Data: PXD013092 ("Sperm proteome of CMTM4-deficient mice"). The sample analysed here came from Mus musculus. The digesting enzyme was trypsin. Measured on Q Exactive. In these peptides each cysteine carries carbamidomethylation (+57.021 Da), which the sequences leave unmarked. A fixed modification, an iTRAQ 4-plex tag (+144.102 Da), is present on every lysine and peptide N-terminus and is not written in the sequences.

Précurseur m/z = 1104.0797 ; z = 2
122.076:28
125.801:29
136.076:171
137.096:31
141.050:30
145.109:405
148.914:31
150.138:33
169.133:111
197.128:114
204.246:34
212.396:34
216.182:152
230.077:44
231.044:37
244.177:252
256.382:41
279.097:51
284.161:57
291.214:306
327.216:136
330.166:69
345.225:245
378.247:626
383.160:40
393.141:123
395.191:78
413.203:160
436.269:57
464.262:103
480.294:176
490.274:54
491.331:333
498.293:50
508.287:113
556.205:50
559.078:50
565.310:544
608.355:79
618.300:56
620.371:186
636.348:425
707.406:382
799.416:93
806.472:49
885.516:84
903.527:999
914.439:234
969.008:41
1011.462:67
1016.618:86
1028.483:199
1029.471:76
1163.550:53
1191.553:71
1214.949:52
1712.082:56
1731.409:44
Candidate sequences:
- VTYGAYDNYIPVSELSK - almost certain, 99%
Monoisotopic mass: 2206.1401 Da
Precursor error: +2.1 ppm
Share of listed intensity explained: 88%
Bond coverage: 16 of 16
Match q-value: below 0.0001
Source protein: Cylicin-2 (Cylc2, A0A571BEE2)
Location: 9-25
Protein's organism: Mus musculus
Measured neutral mass: 2206.145 Da
Peaks accounted for:
mz,ion
136.076,imm. Y
145.109,cleaved tag
169.133,internal-PV-CO
197.128,internal-PV
216.182,a_1
230.077,internal-DN
244.177,b_1
279.097,internal-YD
284.161,internal-PVS
291.214,y_1
327.216,b_2-H2O
330.166,internal-SEL
345.225,b_2
378.247,y_2
393.141,internal-YDN
413.203,internal-PVSE
480.294,a_3
490.274,b_3-H2O
491.331,y_3
508.287,b_3
556.205,internal-YDNY
565.310,b_4
608.355,a_5
620.371,y_4
636.348,b_5
707.406,y_5
799.416,b_6
806.472,y_6
885.516,y_7-H2O
903.527,y_7
914.439,b_7
1011.462,b_8-NH3
1016.618,y_8
1028.483,b_8
1163.550,a_9
1191.553,b_9